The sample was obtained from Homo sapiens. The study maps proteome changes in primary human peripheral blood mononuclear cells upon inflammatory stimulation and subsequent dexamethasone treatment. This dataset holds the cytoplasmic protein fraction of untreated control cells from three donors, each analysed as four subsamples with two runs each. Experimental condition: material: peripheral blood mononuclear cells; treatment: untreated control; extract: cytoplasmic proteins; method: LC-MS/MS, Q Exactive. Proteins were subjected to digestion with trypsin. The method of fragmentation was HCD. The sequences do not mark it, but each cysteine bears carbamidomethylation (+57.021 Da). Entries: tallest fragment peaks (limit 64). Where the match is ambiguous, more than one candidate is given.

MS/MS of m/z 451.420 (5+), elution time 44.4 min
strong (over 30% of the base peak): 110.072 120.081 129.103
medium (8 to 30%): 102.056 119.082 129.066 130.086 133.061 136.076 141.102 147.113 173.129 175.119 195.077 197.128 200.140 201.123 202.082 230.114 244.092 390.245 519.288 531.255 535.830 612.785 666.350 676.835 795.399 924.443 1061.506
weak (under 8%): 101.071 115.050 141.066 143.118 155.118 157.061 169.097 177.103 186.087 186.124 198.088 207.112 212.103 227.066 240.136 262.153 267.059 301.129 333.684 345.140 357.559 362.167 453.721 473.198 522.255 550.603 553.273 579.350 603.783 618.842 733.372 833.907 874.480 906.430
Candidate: TQDQISN(+0.98)IKYHEEFEKSR
Chance of being right: 0.60
Next best: TQDQ(+0.98)ISNIKYHEEFEKSR - 0.20; TQDQISNIKYHEEFEKSR as its M+1 isotope - 0.20
Protein match: LIM and SH3 domain protein 1 (LASP1, Q14847)
Residues: 113-130
Peak labels (first sequence):
imm(Q)	101.07
imm(E)	102.06
imm(H)	110.07
imm(F)	120.08
imm(Y)	136.08
internal-IS-CO	173.13
y1	175.12
internal-IS	201.12
b2-H2O	212.10
b2	230.11
internal-QD	244.09
y2	262.15
internal-YH	301.13
y5 2+	333.68
b3	345.14
y3	390.25
y7-H2O 2+	453.72
b4	473.20
y4	519.29
y8-H2O 2+	522.26
y8 2+	531.26
y9-H2O 2+	603.78
y9 2+	612.79
y5	666.35
y10 2+	676.84
y11 2+	733.37
y6	795.40
y7-H2O	906.43
y7	924.44
y8	1061.51